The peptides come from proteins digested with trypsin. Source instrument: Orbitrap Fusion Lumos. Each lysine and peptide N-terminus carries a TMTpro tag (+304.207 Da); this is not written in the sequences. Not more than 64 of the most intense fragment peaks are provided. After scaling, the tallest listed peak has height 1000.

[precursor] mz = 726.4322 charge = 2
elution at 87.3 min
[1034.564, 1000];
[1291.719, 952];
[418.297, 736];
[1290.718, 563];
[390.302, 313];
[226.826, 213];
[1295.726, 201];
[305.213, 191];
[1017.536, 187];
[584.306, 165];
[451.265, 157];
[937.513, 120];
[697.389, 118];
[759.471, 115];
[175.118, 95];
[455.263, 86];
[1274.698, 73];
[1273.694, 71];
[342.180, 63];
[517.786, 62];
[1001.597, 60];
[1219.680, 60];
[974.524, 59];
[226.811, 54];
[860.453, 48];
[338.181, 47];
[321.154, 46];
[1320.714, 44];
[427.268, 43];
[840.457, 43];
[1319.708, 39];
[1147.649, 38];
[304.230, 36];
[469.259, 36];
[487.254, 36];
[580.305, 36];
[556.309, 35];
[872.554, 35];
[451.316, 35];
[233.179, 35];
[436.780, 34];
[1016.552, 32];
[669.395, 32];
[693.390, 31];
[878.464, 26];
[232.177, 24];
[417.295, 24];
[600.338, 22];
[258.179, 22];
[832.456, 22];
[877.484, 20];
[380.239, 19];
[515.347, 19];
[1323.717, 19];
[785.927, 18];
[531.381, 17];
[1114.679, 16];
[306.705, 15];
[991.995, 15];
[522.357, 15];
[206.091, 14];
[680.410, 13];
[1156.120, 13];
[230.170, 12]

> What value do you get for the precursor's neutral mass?
By the relation M = (m/z − 1.00728) × 2, M is 1450.850 Da.

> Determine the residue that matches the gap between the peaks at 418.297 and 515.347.
With a residue mass of 97.053, proline (P) matches the gap of 97.050.

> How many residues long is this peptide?
Its length is 9 residues.

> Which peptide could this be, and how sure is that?
LPPFIEIYR
Confidence: 0.99
Runners-up: none in contention

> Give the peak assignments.
175.118 [y1], 338.181 [y2], 451.265 [y3], 580.305 [y4], 693.390 [y5], 840.457 [y6], 937.513 [y7], 469.259 [y7++], 1034.564 [y8], 517.786 [y8++], 418.297 [b1], 515.347 [b2], 759.471 [b4], 872.554 [b5], 1001.597 [b6], 1114.679 [b7], 321.154 [y2-NH3], 1016.552 [y8-H2O], 1017.536 [y8-NH3], 390.302 [a1], 342.180 [int. PPF], 455.263 [int. PPFI], 487.254 [int. PFIE], 584.306 [int. PPFIE], 600.338 [int. PFIEI], 697.389 [int. PPFIEI], 305.213 [intact tag]

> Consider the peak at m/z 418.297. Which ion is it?
At m/z 418.297: b1, corresponding to the first residue (L), charge 1+.

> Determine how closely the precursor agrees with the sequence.
From the calculated m/z, 726.4327, an error of -0.7 ppm follows.

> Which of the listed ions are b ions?
b1, b2, b4, b5, b6 and b7.